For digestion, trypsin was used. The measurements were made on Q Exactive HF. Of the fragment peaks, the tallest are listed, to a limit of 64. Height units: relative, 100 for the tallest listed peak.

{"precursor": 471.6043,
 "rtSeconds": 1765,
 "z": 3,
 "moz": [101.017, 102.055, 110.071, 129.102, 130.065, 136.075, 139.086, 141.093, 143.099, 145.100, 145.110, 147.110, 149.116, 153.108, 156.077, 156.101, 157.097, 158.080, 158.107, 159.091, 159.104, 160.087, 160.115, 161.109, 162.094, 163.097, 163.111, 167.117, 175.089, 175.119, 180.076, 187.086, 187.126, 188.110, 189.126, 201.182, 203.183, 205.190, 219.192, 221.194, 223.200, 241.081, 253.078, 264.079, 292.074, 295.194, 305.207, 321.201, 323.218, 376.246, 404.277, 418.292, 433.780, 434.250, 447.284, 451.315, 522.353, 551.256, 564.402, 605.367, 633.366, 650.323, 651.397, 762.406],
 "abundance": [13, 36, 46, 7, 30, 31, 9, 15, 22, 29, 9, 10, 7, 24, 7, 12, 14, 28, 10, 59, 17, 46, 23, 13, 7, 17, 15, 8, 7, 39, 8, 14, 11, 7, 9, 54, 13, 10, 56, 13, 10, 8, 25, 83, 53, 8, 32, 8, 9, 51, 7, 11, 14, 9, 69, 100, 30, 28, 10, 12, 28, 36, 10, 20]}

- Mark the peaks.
  m/z 102.055: immonium E
m/z 159.091: immonium W
m/z 376.246: b1+
m/z 447.284: b2+
m/z 451.315: y1+
m/z 522.353: y2+
m/z 605.367: a3+
m/z 633.366: b3+
m/z 651.397: y3+
m/z 762.406: b4+

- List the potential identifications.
  [+304.2054]-AAWEEAK[+304.2054] - firm, 98%

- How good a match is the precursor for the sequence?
  Since the calculated m/z is 471.6046, the error works out to -0.7 ppm.